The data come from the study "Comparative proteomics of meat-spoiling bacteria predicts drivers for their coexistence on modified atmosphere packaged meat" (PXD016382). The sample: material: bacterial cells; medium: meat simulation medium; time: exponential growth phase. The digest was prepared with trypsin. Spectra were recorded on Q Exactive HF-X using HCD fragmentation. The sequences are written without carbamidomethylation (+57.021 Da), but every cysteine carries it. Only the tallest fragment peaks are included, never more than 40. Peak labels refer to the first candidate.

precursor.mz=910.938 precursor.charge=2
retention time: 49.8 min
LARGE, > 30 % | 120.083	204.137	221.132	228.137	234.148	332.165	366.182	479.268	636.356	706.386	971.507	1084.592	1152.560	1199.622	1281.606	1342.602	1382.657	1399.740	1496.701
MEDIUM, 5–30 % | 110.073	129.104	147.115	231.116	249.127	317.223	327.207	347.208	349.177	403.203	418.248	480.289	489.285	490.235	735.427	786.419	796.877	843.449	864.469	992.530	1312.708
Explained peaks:
| m/z | ion |
|---|---|
| 147.115 | y1 +K |
| 234.148 | y2 +S |
| 349.177 | y3 +D |
| 1342.602 | y11 |
| 796.877 | y13^2+ +HL |
| 366.182 | b3 +IDH |
| 479.268 | b4 +L |
| 129.104 | y1-H2O |
| 110.073 | immonium H |
Possible identities:
1. IDHLYDVMENEIDSK - very likely
Mods: none | Chemical formula: C78H121N19O29S | Intensity explained: 20% | Protein: Septation ring formation regulator EzrA (ezrA, A0AAW8RAJ8)